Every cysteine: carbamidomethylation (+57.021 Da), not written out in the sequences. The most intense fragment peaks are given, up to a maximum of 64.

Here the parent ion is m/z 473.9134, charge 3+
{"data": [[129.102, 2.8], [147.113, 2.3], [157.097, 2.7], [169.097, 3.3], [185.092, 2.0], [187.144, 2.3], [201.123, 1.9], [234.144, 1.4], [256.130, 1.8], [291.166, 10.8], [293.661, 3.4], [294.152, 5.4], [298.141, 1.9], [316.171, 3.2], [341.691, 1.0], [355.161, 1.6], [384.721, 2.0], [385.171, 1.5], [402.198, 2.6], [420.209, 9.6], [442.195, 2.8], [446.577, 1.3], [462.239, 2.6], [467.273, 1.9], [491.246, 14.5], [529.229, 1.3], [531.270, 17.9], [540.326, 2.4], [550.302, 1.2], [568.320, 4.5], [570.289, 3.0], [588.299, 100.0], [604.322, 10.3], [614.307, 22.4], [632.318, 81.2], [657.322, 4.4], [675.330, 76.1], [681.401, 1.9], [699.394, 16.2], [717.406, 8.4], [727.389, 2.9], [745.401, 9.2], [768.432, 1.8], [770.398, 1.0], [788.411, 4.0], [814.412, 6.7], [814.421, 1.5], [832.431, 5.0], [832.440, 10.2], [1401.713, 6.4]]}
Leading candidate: M(ox)RLNTLSPAEGSK
Match confidence: very high
Modified residues: oxidation on M1
Error: -0.3 ppm
Intensity explained: 86%
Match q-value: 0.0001
Order not shown by the fragments: M1-N4
Annotated peaks: 147.11 -> y1 | 234.14 -> y2 | 291.17 -> y3 | 420.21 -> y4 | 491.25 -> y5 | 588.30 -> y6 | 675.33 -> y7 | 788.41 -> y8 | 531.27 -> b4 | 632.32 -> b5 | 745.40 -> b6 | 832.43 -> b7 | 129.10 -> y1-H2O | 402.20 -> y4-H2O | 570.29 -> y6-H2O | 657.32 -> y7-H2O | 770.40 -> y8-H2O | 467.27 -> b4-CH4SO | 568.32 -> b5-CH4SO | 614.31 -> b5-H2O | 681.40 -> b6-CH4SO | 727.39 -> b6-H2O | 768.43 -> b7-CH4SO | 814.42 -> b7-H2O | 604.32 -> a5 | 717.41 -> a6 | 157.10 -> internal-SP-CO | 169.10 -> internal-PA | 185.09 -> internal-SP | 201.12 -> internal-LS | 256.13 -> internal-SPA | 298.14 -> internal-PAE | 355.16 -> internal-PAEG | 385.17 -> internal-SPAE | 442.20 -> internal-PAEGS

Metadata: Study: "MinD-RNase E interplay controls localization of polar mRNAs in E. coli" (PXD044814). The biological source of the sample is Escherichia coli. Sample details: strain: chi1488 (minicell-producing); material: minicells (cell poles); extract: anti-GFP pull-down of MS2-GFP-bound RNA, on-bead tryptic digest. Digest: trypsin. Spectra from Q Exactive Plus. Where isotope peaks gave a fragment's charge, it was converted to its singly charged m/z.